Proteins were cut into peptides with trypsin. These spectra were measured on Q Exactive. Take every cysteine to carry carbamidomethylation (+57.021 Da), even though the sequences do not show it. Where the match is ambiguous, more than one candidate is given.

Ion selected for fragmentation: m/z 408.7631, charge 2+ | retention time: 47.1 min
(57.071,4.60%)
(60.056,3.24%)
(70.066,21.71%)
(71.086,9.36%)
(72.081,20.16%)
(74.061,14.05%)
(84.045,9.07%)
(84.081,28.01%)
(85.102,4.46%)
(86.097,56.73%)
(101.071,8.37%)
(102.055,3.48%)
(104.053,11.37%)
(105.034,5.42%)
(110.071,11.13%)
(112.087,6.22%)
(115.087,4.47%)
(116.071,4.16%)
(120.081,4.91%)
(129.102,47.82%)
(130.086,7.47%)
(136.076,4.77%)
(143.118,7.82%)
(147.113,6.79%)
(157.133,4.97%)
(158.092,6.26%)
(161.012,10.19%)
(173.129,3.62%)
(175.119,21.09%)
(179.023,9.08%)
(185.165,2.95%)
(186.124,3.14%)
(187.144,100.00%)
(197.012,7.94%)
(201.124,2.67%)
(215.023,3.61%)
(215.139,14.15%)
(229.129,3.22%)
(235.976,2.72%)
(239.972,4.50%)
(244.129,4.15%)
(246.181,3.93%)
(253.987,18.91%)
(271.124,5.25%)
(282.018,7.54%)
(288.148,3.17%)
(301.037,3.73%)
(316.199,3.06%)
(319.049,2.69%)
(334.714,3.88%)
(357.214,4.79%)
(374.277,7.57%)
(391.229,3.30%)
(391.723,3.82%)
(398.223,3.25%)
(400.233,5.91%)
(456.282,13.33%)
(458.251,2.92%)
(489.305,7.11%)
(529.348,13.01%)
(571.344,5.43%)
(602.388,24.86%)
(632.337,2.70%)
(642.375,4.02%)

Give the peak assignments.
147.11 -> y1 +K | 246.18 -> y2 +V | 374.28 -> y3 +K | 489.31 -> y4 +D | 602.39 -> y5 +L | 215.14 -> b2 +TI | 571.34 -> b5 +LDK | 129.10 -> y1-H2O | 130.09 -> y1-NH3 | 74.06 -> a1 | 187.14 -> a2 | 244.13 -> int. DK | 357.21 -> int. LDK | 456.28 -> int. LDKV | 72.08 -> immonium V | 84.08 -> immonium K-NH3 | 86.10 -> immonium L/I

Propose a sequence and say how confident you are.
TILDKVK (prob. 98%)

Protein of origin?
Pyrroline-5-carboxylate reductase 1, mitochondrial (PYCR1, P32322, Homo sapiens), residues 285 to 291.